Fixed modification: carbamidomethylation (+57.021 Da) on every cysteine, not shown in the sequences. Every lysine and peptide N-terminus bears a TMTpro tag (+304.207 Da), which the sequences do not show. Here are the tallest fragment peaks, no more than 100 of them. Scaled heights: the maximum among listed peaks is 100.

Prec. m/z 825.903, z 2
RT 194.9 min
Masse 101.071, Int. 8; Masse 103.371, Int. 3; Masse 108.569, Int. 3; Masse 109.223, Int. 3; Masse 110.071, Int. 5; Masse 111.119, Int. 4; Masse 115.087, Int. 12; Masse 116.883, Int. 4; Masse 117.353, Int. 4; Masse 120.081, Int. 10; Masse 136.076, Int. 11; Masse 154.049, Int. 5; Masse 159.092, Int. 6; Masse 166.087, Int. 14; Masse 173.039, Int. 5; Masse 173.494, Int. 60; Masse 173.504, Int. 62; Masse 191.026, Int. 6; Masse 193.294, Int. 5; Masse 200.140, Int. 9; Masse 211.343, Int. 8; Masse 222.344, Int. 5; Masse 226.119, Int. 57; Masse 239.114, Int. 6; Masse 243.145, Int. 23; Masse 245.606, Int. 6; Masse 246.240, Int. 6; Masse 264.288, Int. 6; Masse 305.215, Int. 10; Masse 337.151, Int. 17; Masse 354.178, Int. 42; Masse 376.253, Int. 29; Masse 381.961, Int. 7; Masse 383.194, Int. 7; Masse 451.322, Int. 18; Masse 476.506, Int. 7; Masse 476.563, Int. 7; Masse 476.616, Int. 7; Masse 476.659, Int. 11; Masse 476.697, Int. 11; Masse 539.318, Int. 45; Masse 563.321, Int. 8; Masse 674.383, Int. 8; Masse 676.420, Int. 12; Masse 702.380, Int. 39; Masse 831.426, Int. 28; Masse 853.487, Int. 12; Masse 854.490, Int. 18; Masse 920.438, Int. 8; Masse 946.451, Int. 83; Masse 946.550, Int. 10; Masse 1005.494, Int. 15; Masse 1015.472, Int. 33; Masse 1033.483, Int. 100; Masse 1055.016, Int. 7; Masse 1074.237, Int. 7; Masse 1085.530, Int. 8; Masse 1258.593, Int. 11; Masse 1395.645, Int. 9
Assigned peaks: Imm-Q = 101.071; Imm-F = 120.081; Imm-Y = 136.076; y1 = 166.087; int PQ = 226.119; intact tag = 305.215; int PQQ = 354.178; b1 = 376.253; b2 = 539.318; a3 = 674.383; b3 = 702.380; b4 = 831.426; b5 = 946.451; a6 = 1005.494; b6-H2O = 1015.472; b6 = 1033.483; b8 = 1258.593
Candidate: AYYEDSPQQVF (firm)
Share of listed intensity explained: 55%
Backbone bonds with an ion: 8 of 10
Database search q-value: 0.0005
Source protein: Complement C3 (C3, Q2UVX4)
Species: Bos taurus
Specificity: one end was not made by the enzyme

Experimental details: Organism(s): Mus musculus. Digested with trypsin. Fragmentation by HCD; spectra measured on Orbitrap Fusion.